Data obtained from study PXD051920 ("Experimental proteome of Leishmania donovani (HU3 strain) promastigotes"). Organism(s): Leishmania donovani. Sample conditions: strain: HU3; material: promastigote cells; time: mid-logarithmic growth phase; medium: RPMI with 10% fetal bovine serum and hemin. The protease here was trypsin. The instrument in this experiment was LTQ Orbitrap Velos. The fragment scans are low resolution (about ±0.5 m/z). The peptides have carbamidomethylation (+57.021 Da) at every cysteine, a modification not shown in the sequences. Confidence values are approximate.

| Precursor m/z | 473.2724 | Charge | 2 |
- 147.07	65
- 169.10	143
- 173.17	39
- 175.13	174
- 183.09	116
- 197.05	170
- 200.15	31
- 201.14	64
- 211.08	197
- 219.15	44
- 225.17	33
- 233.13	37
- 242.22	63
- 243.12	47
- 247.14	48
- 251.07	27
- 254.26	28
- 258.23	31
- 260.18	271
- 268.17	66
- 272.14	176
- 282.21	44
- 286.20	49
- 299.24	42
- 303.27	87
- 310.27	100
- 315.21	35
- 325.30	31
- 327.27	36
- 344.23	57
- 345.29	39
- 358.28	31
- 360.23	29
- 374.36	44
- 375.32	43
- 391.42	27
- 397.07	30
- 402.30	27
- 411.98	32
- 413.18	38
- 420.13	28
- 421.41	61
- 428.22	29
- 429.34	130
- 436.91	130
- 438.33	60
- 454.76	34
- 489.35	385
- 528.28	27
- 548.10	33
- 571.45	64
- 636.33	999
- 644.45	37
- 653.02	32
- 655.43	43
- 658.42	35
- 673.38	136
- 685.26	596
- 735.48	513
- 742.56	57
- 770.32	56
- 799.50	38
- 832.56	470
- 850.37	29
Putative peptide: LPVFWQR (99%)
Chemical formula: C47H68N12O9; Precursor error: +7.4 ppm; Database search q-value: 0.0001
Peak annotations: 175.13 = y1; 183.09 = a2; 211.08 = b2; 282.21 = a3; 286.20 = y2-NH3; 303.27 = y2; 310.27 = b3; 429.34 = a4; 489.35 = y3; 636.33 = y4; 735.48 = y5; 832.56 = y6